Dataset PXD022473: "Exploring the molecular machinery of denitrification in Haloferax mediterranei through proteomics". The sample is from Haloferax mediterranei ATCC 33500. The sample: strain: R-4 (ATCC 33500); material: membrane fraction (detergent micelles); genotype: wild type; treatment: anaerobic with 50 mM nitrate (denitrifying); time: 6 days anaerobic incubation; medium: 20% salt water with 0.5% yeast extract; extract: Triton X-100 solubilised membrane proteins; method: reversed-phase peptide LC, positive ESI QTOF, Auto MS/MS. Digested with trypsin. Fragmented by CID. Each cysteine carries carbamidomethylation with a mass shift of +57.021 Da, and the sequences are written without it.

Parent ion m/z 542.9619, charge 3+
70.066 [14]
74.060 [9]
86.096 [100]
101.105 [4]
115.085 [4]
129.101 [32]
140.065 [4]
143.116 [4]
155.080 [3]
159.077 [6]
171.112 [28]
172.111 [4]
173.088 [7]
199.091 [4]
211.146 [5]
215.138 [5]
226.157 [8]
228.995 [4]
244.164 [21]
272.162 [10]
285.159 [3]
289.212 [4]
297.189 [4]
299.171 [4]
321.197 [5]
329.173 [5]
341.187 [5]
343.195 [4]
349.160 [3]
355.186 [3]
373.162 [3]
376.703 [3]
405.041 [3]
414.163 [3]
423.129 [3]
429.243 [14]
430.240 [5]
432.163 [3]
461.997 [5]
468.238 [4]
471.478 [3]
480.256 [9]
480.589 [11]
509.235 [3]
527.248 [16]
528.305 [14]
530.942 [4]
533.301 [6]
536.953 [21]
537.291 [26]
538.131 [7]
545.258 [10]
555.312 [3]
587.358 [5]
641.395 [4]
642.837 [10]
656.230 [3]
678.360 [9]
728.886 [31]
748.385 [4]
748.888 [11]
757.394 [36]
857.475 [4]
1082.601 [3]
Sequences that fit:
- LGTASDPKDTIVGQPK | 0.99
Monoisotopic mass: 1625.8625 Da | Share of listed intensity explained: 76% | Protein match: Nitrous-oxide reductase (nosZ, I3R9L6) | Residues: 393-408 | Species: Haloferax mediterranei | Measured neutral mass: 1625.864 Da | Order not fixed by the main ion series: S5-D6, P7-K8, D9-T10, G13-Q14
Peak assignments:
74.060 y1^2
244.164 y2
429.243 y4
528.305 y5
641.395 y6
321.197 y6^2
857.475 y8
1082.601 y10
642.837 y12^2
678.360 y13^2
728.886 y14^2
757.394 y15^2
171.112 b2
272.162 b3
343.195 b4
545.258 b6
129.101 y1-18
533.301 y10-17^2
748.385 y15-18^2
748.888 y15-17^2
527.248 b6-18
376.703 b8-18^2
143.116 a2
536.953 p-18^3
537.291 p-17^3
159.077 int GT
215.138 int TI
555.312 int PKDTI
70.066 P immonium
86.096 L/I immonium
101.105 K immonium